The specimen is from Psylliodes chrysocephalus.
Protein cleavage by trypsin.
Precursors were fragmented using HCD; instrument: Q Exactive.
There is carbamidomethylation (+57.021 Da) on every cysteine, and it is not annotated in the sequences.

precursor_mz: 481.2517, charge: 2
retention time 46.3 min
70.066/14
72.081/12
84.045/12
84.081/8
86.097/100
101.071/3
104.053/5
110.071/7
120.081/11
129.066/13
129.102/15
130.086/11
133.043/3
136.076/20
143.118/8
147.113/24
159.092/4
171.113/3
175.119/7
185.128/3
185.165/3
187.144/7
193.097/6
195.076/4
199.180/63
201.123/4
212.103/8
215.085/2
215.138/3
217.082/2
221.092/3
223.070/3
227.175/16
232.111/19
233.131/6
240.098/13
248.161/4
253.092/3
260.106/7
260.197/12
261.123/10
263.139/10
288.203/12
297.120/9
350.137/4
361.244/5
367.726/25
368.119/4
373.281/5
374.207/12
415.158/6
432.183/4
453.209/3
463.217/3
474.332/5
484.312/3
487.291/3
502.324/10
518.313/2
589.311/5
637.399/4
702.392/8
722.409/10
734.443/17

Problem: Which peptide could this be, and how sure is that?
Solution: [Gln->pyro-Glu]-QQGYELLK
Probability correct: 0.99

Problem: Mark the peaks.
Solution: 84.045 a1 | 84.081 immonium K-17 | 86.097 immonium L/I | 101.071 immonium Q | 129.102 y1-18 | 130.086 y1-17 | 136.076 immonium Y | 147.113 y1 | 212.103 a2 | 223.070 b2-17 | 240.098 b2 | 260.197 y2 | 297.120 b3 | 350.137 int(GYE) | 373.281 y3 | 463.217 int(GYEL) | 484.312 y4-18 | 502.324 y4 | 722.409 y6